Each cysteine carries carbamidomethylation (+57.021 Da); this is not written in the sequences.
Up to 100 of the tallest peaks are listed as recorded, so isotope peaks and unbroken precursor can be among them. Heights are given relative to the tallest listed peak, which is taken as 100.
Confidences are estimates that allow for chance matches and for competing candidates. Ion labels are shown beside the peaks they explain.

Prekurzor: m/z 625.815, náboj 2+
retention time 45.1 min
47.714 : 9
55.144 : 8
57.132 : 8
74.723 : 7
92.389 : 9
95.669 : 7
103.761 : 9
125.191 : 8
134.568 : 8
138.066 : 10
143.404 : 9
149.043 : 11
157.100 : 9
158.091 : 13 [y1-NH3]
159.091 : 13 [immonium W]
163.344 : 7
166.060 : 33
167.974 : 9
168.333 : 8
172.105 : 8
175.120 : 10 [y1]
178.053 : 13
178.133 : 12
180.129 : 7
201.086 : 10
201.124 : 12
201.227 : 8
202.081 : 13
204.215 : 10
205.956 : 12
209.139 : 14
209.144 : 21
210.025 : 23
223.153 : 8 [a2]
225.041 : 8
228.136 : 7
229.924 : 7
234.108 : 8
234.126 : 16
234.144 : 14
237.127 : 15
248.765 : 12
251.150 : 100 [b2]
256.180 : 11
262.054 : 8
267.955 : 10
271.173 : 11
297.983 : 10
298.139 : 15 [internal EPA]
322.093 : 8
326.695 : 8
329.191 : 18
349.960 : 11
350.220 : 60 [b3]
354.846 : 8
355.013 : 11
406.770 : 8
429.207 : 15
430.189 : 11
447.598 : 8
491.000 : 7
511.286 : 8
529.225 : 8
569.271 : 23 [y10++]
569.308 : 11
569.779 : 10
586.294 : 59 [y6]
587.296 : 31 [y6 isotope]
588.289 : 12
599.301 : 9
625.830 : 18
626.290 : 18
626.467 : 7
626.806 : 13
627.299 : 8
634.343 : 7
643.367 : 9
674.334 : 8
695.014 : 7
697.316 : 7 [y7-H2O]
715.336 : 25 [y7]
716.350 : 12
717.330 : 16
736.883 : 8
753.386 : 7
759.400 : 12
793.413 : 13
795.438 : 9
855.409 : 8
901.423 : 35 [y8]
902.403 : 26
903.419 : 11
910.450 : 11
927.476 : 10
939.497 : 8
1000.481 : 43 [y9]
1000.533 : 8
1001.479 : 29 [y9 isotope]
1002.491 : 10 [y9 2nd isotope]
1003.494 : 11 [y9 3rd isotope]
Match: IHVWEPAEGGR
Match confidence: 99%
Alternative assignments: none close
PTMs: none
Elemental formula: C56H83N17O16
Monoisotopic mass: 1249.6204 Da
Intensity explained: 35%
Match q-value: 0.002
Protein: Glutamate-rich WD repeat-containing protein 1 (CHLRE_17g724850v5, A0A2K3CQJ9)
Residues the ladder does not order: P6-G10

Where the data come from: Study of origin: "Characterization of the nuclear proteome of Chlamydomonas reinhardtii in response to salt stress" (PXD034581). Derived from Chlamydomonas reinhardtii. Sample details: strain: CC-503 cw92 mt+; material: cells; extract: nuclear proteins; medium: TAP medium; time: 24 h. Enzyme used for proteolysis: trypsin. Recorded on maXis.